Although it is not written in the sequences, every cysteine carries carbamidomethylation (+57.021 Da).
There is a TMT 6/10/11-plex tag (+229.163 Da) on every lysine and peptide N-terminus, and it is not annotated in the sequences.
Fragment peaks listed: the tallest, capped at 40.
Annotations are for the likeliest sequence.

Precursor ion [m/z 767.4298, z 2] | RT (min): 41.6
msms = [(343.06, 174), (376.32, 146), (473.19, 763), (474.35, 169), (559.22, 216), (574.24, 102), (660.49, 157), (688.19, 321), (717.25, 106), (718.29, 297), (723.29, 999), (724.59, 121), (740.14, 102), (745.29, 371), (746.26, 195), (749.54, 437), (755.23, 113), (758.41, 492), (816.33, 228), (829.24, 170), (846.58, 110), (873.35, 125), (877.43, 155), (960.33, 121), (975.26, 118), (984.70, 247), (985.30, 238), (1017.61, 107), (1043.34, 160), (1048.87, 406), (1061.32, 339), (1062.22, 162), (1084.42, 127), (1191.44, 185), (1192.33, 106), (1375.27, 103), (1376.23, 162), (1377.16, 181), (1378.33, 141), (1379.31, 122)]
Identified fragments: 376.32 is y1 +K | 473.19 is y2 +P | 574.24 is y3 +T | 718.29 is y5 +GS | 975.26 is y7 +EQ | 1191.44 is y9 +SE | 343.06 is b1 +L | 559.22 is b3 +SE | 688.19 is b4 +E | 816.33 is b5 +Q | 873.35 is b6 +G | 960.33 is b7 +S | 1061.32 is b8 +T | 829.24 is y6-NH3 | 1043.34 is b8-H2O | 758.41 is parent-H2O^2 | 474.35 is y2 M+1 | 1062.22 is b8 M+1 | 1192.33 is y9 M+1
Candidate: LSEEQGSTPK
Confidence: confident, 99%
Mods: only the fixed ones
Monoisotopic mass: 1532.8452 Da
Precursor mass error: -0.1 ppm
Cleavages seen: 8 of 9
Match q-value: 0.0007

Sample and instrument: Species listed for the study: Homo sapiens and Mus musculus. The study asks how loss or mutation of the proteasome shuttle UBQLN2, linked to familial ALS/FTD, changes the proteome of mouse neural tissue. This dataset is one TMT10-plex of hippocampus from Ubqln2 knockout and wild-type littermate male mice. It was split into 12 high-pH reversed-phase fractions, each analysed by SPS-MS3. Sample details: material: hippocampus; tmt channels: Ubqln2 knockout and wild type littermates mixed; method: TMT10-plex SPS-MS3, Orbitrap Fusion; fraction: 12. Protease for the digest: trypsin. Fragmented by CID. Fragment tolerance: 0.5 m/z.